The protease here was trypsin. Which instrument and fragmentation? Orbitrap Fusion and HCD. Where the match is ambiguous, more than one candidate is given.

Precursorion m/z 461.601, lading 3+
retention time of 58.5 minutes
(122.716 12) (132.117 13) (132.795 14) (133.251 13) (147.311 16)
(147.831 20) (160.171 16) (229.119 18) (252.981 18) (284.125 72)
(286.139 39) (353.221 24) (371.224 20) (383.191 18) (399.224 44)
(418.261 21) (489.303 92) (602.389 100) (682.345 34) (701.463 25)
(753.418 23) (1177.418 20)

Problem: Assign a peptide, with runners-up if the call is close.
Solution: IDGIPADVLASALK
Confidence in the match: 0.99
Also possible: none close

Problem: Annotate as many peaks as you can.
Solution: 602.389 y6, 489.303 y5, 284.125 int(PAD), 399.224 b4, 286.139 b3, 682.345 b7, 701.463 y7, 418.261 y4, 383.191 int(DGIP), 229.119 b2